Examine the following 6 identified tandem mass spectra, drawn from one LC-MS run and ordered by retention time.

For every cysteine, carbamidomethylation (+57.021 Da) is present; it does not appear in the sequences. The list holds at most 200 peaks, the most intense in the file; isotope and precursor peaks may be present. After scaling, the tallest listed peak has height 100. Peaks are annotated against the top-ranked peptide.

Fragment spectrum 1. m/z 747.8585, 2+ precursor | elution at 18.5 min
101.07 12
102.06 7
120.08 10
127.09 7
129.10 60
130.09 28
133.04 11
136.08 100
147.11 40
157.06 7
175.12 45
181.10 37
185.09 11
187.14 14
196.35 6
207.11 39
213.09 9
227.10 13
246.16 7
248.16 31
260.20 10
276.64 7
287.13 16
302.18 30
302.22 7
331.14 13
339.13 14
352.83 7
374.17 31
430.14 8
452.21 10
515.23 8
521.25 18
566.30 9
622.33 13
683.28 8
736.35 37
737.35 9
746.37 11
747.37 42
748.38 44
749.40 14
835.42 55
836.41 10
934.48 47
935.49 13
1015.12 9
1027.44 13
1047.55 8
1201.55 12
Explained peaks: 147.11 [y1 +K], 248.16 [y2 +T], 521.25 [y5 +SGE], 736.35 [y7 +SQ], 835.42 [y8 +V], 934.48 [y9 +V], 129.10 [y1-H2O], 130.09 [y1-NH3], 213.09 [b2-H2O], 430.14 [b4-H2O], 102.06 [a1], 331.14 [GCI internal], 101.07 [imm(Q)], 133.04 [imm(C(cam))], 737.35 [y7 isotope], 935.49 [y9 isotope]
Interpretation: ETGCIVVSQSGETK
Match confidence: very strong, 99%
Precursor mass error: -0.5 ppm | Backbone bonds with an ion: 6 of 13 | Order not fixed by the main ion series: E1-I5, S8-Q9, S10-E12

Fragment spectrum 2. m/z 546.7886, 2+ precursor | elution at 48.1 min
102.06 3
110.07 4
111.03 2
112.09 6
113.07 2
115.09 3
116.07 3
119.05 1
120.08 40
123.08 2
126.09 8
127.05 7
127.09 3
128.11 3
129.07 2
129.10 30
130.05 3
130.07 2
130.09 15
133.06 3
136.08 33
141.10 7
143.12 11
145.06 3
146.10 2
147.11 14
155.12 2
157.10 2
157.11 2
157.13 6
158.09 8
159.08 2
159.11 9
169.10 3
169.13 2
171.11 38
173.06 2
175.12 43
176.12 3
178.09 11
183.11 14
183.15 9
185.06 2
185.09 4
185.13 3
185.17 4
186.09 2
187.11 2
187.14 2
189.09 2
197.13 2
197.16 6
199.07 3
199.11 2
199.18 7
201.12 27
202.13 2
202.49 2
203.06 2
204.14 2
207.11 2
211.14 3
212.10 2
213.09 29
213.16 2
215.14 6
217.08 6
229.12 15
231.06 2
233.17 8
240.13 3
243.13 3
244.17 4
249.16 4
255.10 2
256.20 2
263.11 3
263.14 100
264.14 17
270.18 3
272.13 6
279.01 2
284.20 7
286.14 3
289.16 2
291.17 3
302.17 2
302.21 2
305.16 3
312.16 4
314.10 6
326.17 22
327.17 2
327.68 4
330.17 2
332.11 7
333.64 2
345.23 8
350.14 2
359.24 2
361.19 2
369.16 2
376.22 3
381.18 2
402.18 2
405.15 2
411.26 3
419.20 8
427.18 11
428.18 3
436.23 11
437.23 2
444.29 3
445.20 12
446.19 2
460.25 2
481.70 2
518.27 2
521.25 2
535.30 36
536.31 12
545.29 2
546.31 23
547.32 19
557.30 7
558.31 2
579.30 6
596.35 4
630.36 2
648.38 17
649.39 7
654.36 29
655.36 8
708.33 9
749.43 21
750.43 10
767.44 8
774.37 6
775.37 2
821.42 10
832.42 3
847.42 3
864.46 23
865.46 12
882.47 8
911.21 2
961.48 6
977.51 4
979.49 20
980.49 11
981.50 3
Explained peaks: 175.12 [y1 +R], 289.16 [y2 +N], 436.23 [y3 +F], 535.30 [y4 +V], 648.38 [y5 +I], 749.43 [y6 +T], 864.46 [y7 +D], 979.49 [y8 +D], 229.12 [b2 +ID], 445.20 [b4 +DT], 157.11 [y1-H2O], 158.09 [y1-NH3], 272.13 [y2-NH3], 419.20 [y3-NH3], 518.27 [y4-NH3], 847.42 [y7-NH3], 961.48 [y8-H2O], 427.18 [b4-H2O], 201.12 [a2], 314.10 [DDT-H2O internal], 332.11 [DDT internal], 361.19 [VFN internal], 112.09 [imm(R-NH3)], 120.08 [imm(F)], 176.12 [y1 isotope], 202.13 [a2 isotope], 428.18 [b4-H2O isotope], 437.23 [y3 isotope], 536.31 [y4 isotope], 649.39 [y5 isotope], 750.43 [y6 isotope], 865.46 [y7 isotope], 980.49 [y8 isotope], 981.50 [y8 2nd isotope]
Interpretation: IDDTIVFNR
Match confidence: very strong, 99%
Precursor mass error: +1.4 ppm | Backbone bonds with an ion: 8 of 8 | Order not fixed by the main ion series: none

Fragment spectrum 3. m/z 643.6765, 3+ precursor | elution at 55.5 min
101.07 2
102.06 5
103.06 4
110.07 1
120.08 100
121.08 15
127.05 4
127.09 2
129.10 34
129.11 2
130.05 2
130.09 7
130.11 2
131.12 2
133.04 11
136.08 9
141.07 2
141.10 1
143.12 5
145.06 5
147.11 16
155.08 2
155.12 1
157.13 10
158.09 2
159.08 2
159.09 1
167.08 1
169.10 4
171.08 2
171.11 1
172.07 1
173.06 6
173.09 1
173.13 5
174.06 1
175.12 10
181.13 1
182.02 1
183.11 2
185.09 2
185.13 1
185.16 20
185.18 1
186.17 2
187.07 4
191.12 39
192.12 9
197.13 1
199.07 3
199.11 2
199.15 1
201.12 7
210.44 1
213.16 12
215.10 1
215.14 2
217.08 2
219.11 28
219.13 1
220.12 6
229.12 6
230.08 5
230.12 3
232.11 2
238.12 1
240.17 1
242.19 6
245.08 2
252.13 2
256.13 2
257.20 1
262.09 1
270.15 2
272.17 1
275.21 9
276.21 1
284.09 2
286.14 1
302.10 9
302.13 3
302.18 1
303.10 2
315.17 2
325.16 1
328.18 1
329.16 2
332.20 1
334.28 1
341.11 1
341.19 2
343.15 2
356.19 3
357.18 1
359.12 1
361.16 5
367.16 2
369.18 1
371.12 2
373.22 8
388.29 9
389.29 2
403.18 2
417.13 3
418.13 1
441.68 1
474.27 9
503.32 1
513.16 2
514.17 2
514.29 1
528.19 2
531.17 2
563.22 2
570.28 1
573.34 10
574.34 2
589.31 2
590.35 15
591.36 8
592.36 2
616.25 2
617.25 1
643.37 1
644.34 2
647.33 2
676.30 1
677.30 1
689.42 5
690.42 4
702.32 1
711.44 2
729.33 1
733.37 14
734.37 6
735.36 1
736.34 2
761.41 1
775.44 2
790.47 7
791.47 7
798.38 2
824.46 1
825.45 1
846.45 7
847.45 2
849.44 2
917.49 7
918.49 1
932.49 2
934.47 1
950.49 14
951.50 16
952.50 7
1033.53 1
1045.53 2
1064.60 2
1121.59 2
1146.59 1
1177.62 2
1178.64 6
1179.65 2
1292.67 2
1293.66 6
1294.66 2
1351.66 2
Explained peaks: 175.12 [y1 +R], 373.22 [y3 +PT], 474.27 [y4 +T], 573.34 [y5 +V], 733.37 [y6 +C], 846.45 [y7 +L], 917.49 [y8 +A], 1045.53 [y9 +Q], 1146.59 [y10 +T], 213.16 [b2 +IV], 514.29 [b5 +VDS], 158.09 [y1-NH3], 356.19 [y3-NH3], 229.12 [y4-NH3 2+], 1178.64 [b12-H2O], 185.16 [a2], 101.07 [imm(Q)], 129.11 [imm(R)], 133.04 [imm(C(cam))], 186.17 [a2 isotope], 574.34 [y5 isotope], 734.37 [y6 isotope], 735.36 [y6 2nd isotope], 847.45 [y7 isotope], 918.49 [y8 isotope], 1179.65 [b12-H2O isotope]
Interpretation: IVVDSPATTQALCVTPTR
Match confidence: very strong, 99%
Precursor mass error: +2.0 ppm | Backbone bonds with an ion: 11 of 17 | Order not fixed by the main ion series: I1-V2, V3-S5, P6-T8, P16-T17

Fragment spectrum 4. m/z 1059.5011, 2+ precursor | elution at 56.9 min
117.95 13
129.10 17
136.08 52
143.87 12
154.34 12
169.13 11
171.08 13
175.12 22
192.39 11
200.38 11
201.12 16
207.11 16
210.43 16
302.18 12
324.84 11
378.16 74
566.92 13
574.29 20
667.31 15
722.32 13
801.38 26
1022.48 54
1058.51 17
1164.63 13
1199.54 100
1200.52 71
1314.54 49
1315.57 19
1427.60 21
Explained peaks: 175.12 [y1 +R], 801.38 [y7], 1199.54 [y11], 1314.54 [y12 +D], 378.16 [b3 +VYD], 574.29 [b5-H2O], 201.12 [TV internal], 136.08 [imm(Y)]
Interpretation: VYDITVLDGPEDTEGTTHR
Match confidence: strong, 90%
Precursor mass error: -1.7 ppm | Backbone bonds with an ion: 5 of 18 | Order not fixed by the main ion series: V1-D3, I4-L7, G9-D12, T13-H18

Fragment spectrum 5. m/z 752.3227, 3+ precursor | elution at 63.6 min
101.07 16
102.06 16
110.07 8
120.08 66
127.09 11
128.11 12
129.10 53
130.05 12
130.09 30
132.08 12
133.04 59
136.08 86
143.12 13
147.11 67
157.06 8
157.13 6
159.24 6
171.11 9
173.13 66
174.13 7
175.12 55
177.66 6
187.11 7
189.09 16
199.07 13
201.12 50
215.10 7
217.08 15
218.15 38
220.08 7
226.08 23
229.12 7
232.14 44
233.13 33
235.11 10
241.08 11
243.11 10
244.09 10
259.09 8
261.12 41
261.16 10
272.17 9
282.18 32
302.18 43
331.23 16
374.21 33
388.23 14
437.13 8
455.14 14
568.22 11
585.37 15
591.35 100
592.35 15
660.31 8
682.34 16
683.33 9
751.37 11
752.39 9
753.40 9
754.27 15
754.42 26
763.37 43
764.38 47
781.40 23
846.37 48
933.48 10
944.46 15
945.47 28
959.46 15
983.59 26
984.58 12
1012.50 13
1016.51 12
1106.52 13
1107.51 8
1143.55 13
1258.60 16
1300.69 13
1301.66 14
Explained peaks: 147.11 [y1 +K], 218.15 [y2 +A], 331.23 [y3 +L], 591.35 [y5 +PY], 754.42 [y6 +Y], 1012.50 [y8 +EE], 754.27 [b7], 129.10 [y1-H2O], 130.09 [y1-NH3], 201.12 [y2-NH3], 235.11 [a2], 374.21 [PYL internal], 102.06 [imm(E)], 120.08 [imm(F)], 133.04 [imm(C(cam))], 136.08 [imm(Y)], 592.35 [y5 isotope]
Interpretation: FDM(+15.99)SEAGLCSEEEYPYLAK
Match confidence: strong, 90%
Precursor mass error: +0.7 ppm | Backbone bonds with an ion: 7 of 18 | Order not fixed by the main ion series: F1-G7, L8-E11, P15-Y16

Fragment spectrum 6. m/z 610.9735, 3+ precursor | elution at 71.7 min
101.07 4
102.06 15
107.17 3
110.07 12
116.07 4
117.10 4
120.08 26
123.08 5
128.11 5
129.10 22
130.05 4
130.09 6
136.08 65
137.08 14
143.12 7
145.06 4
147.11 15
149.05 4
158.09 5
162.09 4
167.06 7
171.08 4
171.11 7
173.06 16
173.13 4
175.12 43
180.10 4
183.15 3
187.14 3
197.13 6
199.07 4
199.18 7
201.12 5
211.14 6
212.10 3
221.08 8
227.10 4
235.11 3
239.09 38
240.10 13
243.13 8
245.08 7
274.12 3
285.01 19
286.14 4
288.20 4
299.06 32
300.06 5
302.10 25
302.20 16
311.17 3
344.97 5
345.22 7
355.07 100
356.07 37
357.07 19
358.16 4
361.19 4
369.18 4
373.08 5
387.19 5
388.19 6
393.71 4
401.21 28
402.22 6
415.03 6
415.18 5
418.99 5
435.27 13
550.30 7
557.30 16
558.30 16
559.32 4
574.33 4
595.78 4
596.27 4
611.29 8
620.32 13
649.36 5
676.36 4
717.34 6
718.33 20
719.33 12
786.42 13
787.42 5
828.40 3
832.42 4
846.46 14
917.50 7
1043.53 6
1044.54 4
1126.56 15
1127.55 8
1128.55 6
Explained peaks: 175.12 [y1 +R], 288.20 [y2 +L], 435.27 [y3 +F], 550.30 [y4 +D], 649.36 [y5 +V], 786.42 [y6 +H], 1043.53 [y8 +QE], 595.78 [y9 2+ +M(+15.99)], 171.11 [b2 +IG], 286.14 [b3 +D], 415.18 [b4 +E], 158.09 [y1-NH3], 1126.56 [y9-CH4SO], 143.12 [a2], 387.19 [a4], 101.07 [imm(Q)], 102.06 [imm(E)], 110.07 [imm(H)], 120.08 [imm(F)], 596.27 [y9 2+ isotope], 787.42 [y6 isotope], 1044.54 [y8 isotope]
Interpretation: IGDELIM(+15.99)QEHVDFLR
Match confidence: very strong, 99%
Precursor mass error: +0.3 ppm | Backbone bonds with an ion: 11 of 14 | Order not fixed by the main ion series: I1-G2, Q8-E9

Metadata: Taxon: Phaeodactylum tricornutum. The study provides a reference proteome of the model diatom Phaeodactylum tricornutum under nitrogen shortage. Cells were grown for 7 days in triplicate flasks in nitrogen-rich (10N10P) or nitrate-free (00N10P) artificial seawater medium, and proteomes were compared by label-free quantitative proteomics. Sample conditions: strain: Pt1 CCMP2561; material: cells; time: 7 days. The protease here was trypsin. Instrument: Q Exactive HF (fragmentation by HCD).